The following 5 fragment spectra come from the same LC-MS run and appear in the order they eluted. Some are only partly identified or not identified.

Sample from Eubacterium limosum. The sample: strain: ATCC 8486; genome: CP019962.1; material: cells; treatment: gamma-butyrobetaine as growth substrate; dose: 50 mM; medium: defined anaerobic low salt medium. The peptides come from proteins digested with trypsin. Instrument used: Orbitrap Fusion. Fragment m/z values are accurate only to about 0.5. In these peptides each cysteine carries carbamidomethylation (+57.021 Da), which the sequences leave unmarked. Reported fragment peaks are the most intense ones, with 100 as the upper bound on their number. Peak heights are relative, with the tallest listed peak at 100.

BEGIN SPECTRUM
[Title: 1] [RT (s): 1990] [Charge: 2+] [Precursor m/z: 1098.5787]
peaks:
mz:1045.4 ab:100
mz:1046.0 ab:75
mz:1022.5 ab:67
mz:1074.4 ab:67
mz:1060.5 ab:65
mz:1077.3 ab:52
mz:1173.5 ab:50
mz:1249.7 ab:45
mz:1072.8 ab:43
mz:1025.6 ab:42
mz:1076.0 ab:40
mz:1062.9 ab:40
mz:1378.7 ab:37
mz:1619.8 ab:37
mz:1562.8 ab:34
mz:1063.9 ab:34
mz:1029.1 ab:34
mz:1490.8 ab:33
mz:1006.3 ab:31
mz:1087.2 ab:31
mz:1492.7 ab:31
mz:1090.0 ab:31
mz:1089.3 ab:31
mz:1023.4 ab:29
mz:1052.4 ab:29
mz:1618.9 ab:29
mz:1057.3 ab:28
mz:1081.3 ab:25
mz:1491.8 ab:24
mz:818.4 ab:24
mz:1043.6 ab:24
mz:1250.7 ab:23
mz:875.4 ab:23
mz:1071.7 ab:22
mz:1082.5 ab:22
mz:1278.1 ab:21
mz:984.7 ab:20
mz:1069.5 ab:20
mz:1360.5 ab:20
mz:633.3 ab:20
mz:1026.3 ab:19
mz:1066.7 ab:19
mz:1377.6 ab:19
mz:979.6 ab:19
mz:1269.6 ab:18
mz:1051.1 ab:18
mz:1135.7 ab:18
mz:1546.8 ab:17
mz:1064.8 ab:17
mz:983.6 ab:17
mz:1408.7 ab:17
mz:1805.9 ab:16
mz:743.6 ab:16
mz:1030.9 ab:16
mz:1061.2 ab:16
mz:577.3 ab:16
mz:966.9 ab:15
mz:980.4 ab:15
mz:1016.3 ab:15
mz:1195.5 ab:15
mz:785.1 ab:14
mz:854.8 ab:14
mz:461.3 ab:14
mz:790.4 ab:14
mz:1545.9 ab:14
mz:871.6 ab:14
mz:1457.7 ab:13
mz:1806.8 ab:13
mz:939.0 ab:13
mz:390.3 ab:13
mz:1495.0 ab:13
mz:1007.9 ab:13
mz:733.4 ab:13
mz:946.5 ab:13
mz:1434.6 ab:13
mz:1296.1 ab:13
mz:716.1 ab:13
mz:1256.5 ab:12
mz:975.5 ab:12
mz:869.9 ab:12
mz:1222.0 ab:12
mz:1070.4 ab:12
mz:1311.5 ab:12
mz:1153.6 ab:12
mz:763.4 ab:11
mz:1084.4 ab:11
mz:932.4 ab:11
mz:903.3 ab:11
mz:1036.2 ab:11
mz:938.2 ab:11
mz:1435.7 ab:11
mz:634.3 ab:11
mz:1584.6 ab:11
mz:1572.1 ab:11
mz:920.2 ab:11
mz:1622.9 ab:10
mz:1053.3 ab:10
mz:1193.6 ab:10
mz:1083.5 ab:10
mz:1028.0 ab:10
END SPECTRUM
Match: KEGYVQIQNIFLETAANEK as its M+1 isotope
Est. probability: 0.99
Other contenders: n/a
Modified residues: none
Calculated mass: 2194.1270 Da
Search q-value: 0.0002
Protein match: Rubrerythrin family protein (B2M23_05680, A0AAC9QSX9)
Species: Eubacterium limosum
Annotation: 390.3 is y3 +NEK, 461.3 is y4 +A, 633.3 is y6 +TA, 875.4 is y8 +LE, 1022.5 is y9 +F, 1135.7 is y10 +I, 1249.7 is y11 +N, 1377.6 is y12 +Q, 1490.8 is y13 +I, 1618.9 is y14 +Q, 577.3 is b5, 818.4 is b7 +QI, 946.5 is b8 +Q, 1060.5 is b9 +N, 1173.5 is b10 +I, 1562.8 is b13 +FLE, 1805.9 is b16 +TAA, 1043.6 is b9-17, 1545.9 is b13-17, 790.4 is a7, 1089.3 is precursor-18(2+), 1023.4 is y9 iso1, 1250.7 is y11 iso1, 1491.8 is y13 iso1, 1806.8 is b16 iso1

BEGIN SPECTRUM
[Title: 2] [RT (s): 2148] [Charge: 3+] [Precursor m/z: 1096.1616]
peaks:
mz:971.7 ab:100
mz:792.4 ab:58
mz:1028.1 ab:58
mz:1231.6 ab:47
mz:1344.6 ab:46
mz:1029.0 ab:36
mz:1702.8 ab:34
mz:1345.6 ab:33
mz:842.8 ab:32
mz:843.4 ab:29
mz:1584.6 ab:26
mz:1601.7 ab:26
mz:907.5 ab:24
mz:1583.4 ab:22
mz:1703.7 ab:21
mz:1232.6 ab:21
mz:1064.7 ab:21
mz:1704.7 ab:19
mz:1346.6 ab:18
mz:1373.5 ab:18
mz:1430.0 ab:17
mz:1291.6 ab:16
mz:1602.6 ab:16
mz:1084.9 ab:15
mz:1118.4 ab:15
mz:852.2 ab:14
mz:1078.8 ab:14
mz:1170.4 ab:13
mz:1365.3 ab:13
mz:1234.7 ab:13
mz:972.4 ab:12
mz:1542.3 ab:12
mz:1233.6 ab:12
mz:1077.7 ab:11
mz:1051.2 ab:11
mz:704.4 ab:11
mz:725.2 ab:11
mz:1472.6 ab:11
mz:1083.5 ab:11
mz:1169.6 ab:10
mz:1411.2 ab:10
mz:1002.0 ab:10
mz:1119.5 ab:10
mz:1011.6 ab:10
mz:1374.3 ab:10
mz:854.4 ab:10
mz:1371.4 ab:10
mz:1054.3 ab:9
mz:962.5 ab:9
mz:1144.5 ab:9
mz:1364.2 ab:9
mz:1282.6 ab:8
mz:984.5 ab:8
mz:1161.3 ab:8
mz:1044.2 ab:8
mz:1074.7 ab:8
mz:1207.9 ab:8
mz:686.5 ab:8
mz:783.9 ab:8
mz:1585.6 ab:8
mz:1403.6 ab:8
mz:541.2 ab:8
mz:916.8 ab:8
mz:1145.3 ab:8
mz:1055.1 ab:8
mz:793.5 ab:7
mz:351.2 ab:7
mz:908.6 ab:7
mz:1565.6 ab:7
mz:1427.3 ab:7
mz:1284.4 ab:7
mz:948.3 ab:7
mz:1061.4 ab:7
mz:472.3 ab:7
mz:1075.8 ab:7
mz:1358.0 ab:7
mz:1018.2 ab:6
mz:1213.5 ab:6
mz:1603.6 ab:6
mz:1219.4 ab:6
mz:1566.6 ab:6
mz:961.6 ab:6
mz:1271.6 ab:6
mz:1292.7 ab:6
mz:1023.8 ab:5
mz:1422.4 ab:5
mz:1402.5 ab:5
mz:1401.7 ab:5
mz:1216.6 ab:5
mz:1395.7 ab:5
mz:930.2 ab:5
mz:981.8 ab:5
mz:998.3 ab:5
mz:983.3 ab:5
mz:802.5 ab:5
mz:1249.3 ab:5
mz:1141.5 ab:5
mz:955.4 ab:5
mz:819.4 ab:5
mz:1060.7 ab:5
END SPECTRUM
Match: EAGAVLYDEGLIIQETPDSDGEEECVDFGK as its M+1 isotope
Est. probability: 0.85
Other contenders: EAGAVLYDEGLIIQ[Deamidated]ETPDSDGEEECVDFGK 0.10
Modified residues: only the fixed ones
Calculated mass: 3284.4555 Da
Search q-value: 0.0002
Protein match: Flavodoxin (B2M23_20255, A0AAC9QY90)
Species: Eubacterium limosum
Annotation for the leading candidate: 351.2 is y3 +FGK, 725.2 is y6 +CVD, 854.4 is y7 +E, 983.3 is y8 +E, 1284.4 is y11 +DGE, 1371.4 is y12 +S, 1583.4 is y14 +PD, 842.8 is y15(2+) +T, 907.5 is y16(2+) +E, 971.7 is y17(2+) +Q, 1028.1 is y18(2+) +I, 1084.9 is y19(2+) +I, 1291.6 is y23(2+), 1373.5 is y24(2+) +Y, 1430.0 is y25(2+) +L, 541.2 is b6, 704.4 is b7 +Y, 819.4 is b8 +D, 948.3 is b9 +E, 1118.4 is b11 +GL, 1231.6 is b12 +I, 1344.6 is b13 +I, 1472.6 is b14 +Q, 1601.7 is b15 +E, 1702.8 is b16 +T, 852.2 is b16(2+), 1216.6 is b23(2+), 1565.6 is y14-18, 962.5 is y17-18(2+), 1282.6 is y23-18(2+), 1364.2 is y24-18(2+), 1213.5 is b12-18, 792.4 is y14(2+) or b15-18(2+), 1169.6 is y21(2+) or y10, 1119.5 is b11 iso1, 1232.6 is b12 iso1, 1345.6 is b13 iso1, 1566.6 is y14-18 iso1, 1602.6 is b15 iso1, 1703.7 is b16 iso1

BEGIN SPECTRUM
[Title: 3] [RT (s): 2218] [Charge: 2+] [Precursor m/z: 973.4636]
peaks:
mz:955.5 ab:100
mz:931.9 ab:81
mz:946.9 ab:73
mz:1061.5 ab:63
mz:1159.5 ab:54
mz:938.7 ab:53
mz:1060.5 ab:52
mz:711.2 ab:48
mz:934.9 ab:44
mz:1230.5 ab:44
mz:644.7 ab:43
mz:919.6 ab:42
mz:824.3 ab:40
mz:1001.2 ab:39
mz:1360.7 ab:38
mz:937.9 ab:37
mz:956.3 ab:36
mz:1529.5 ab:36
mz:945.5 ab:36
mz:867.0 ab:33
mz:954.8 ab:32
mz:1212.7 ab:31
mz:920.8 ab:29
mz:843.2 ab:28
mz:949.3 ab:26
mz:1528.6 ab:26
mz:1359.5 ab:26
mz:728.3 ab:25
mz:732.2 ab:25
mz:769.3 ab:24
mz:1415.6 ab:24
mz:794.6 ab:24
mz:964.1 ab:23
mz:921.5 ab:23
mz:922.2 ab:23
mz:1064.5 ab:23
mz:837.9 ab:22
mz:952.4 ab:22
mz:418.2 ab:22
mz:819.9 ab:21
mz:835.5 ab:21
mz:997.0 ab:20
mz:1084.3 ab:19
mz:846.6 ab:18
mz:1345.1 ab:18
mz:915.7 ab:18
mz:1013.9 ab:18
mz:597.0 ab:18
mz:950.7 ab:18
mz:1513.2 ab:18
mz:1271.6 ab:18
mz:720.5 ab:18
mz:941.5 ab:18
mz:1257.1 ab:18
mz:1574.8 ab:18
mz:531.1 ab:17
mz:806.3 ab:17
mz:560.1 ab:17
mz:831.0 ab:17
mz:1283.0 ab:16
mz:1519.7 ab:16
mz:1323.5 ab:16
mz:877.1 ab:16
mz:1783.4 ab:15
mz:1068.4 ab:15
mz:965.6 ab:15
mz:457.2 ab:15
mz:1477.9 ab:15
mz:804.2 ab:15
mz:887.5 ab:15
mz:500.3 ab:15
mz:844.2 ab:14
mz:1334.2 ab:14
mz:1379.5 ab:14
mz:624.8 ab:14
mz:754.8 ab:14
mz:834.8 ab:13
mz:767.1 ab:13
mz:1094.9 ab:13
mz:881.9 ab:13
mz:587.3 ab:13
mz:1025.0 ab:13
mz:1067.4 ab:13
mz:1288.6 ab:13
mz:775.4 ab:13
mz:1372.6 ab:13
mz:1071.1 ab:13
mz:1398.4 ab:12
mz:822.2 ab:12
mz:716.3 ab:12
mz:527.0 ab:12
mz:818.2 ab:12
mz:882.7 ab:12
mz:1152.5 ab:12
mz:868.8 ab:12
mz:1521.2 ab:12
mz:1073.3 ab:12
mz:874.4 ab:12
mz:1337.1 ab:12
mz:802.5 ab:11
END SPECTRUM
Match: EAGESIEAVN[Deamidated]DWLLENR
Est. probability: 0.98
Other contenders: n/a
Modified residues: deamidation on N10
Calculated mass: 1944.9065 Da
Precursor mass error: +3.2 ppm
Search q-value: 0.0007
Protein match: DegV family protein (B2M23_02140, A0AAC9W1V8)
Species: Eubacterium limosum
Annotation: 418.2 is y3 +ENR, 531.1 is y4 +L, 945.5 is y7 +DWL, 1060.5 is y8 +N[Deamidated], 1159.5 is y9 +V, 1230.5 is y10 +A, 1359.5 is y11 +E, 587.3 is b6, 716.3 is b7 +E, 1001.2 is b10 +AVN[Deamidated], 1415.6 is b13 +DWL, 1528.6 is b14 +L, 769.3 is b8-18

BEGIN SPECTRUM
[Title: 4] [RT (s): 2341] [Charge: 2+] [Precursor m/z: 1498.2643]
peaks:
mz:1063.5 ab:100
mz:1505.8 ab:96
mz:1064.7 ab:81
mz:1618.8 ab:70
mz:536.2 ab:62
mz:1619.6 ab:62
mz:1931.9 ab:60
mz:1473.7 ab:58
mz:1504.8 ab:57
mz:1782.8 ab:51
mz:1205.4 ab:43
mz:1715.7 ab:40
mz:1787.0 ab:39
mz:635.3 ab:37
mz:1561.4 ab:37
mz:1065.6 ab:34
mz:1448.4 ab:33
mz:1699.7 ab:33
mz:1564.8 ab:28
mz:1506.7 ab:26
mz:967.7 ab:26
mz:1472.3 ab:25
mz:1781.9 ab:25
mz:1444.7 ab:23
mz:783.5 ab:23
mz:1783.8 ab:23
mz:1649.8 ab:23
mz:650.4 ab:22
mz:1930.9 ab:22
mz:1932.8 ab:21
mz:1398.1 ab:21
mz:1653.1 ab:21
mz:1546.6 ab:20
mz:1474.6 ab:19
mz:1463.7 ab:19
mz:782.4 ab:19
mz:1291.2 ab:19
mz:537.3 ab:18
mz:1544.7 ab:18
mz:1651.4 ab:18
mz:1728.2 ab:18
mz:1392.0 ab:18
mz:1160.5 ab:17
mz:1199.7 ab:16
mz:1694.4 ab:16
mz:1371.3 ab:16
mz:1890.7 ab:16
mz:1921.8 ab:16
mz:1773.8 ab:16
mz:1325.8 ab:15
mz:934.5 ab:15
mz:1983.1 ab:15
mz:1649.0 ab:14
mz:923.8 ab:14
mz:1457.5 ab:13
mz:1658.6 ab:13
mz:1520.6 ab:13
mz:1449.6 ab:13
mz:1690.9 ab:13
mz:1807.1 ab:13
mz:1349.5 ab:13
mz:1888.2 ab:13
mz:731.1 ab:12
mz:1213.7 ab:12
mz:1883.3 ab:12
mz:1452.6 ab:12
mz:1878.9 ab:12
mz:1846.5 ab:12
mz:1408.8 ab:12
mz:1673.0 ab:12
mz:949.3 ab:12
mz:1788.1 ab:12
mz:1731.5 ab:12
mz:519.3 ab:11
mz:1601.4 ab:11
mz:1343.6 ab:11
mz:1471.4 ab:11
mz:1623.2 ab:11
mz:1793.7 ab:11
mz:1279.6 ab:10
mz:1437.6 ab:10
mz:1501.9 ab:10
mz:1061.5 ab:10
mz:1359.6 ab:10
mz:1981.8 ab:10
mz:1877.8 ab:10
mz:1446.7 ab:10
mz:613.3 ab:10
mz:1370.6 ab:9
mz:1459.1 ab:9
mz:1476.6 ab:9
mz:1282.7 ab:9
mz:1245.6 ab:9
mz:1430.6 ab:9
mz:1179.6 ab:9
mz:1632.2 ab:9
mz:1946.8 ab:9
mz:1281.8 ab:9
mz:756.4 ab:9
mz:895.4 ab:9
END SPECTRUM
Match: TVGILN[Deamidated]GIDETVYNPQTDPALFVPYTR as its M+1 isotope
Est. probability: 0.85
Other contenders: n/a
Modified residues: deamidation on N6
Calculated mass: 2993.5022 Da
Annotation: 536.2 is y4, 635.3 is y5 +V, 782.4 is y6 +F, 895.4 is y7 +L, 1063.5 is y9 +PA, 1279.6 is y11 +TD, 1504.8 is y13 +PQ, 1618.8 is y14 +N, 1781.9 is y15 +Y, 1981.8 is y17 +TV, 1213.7 is b12, 1715.7 is b16, 1931.9 is b18 +TD, 519.3 is y4-17, 1473.7 is b14-17, 537.3 is y4 iso1, 1064.7 is y9 iso1, 1474.6 is b14-17 iso1, 1619.6 is y14 iso1, 1932.8 is b18 iso1

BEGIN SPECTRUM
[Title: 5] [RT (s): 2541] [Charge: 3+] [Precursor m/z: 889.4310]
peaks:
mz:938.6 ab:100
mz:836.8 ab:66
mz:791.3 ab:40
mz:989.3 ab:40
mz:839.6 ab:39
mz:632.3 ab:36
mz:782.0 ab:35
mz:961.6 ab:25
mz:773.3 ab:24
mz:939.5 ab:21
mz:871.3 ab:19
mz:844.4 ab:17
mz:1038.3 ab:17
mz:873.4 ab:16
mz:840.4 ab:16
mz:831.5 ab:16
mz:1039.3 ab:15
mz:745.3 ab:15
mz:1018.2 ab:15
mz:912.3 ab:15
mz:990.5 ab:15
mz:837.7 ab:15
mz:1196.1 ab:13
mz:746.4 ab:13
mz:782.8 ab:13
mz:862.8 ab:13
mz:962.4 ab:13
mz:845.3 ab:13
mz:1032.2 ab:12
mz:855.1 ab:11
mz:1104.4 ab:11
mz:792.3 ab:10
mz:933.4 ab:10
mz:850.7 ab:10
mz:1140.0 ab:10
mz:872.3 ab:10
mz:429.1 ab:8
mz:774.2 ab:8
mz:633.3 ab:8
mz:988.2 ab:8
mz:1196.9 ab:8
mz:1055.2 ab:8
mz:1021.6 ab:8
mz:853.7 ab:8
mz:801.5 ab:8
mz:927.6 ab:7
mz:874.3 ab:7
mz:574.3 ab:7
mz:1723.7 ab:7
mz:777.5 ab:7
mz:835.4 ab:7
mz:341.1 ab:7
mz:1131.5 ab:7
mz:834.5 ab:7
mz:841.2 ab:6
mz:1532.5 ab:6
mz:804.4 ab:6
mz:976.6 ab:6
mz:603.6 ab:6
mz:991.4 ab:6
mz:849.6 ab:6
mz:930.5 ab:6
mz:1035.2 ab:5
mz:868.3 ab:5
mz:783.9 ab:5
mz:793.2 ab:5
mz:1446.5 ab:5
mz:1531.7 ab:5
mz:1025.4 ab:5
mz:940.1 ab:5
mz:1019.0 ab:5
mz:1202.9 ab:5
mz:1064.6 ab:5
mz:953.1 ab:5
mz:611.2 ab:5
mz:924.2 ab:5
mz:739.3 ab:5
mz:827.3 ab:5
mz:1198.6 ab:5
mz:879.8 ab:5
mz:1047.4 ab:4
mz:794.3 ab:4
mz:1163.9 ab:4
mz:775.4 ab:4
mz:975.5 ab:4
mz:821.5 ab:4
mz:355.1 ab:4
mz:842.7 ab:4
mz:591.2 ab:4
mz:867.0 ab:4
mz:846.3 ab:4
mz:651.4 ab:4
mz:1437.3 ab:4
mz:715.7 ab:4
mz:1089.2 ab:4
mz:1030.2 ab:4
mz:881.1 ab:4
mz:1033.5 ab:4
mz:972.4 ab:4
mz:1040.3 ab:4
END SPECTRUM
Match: NFN[Deamidated]DVTVVVDPEDYDVVLNELEK
Est. probability: 0.55
Other contenders: N[Deamidated]FNDVTVVVDPEDYDVVLNELEK 0.40
Protein match: Bifunctional purine biosynthesis protein PurH (purH, A0AAC9W3A8)
Species: Eubacterium limosum
Annotation for the leading candidate: 632.3 is y5, 745.3 is y6 +L, 844.4 is y7 +V, 611.2 is y10(2+) +YDV, 782.0 is y13(2+) +PED, 839.6 is y14(2+) +D, 938.6 is y16(2+) +VV, 1038.3 is y18(2+) +TV, 1202.9 is y21(2+) +N[Deamidated]DV, 591.2 is b5, 791.3 is b7 +TV, 989.3 is b9 +VV, 1104.4 is b10 +D, 1723.7 is b15, 862.8 is b15(2+), 912.3 is b16(2+) +V, 961.6 is b17(2+) +V, 1018.2 is b18(2+) +L, 1196.1 is b21(2+) +NEL, 873.4 is b8-17, 972.4 is b9-17, 633.3 is y5 iso1, 792.3 is b7 iso1, 874.3 is b8-17 iso1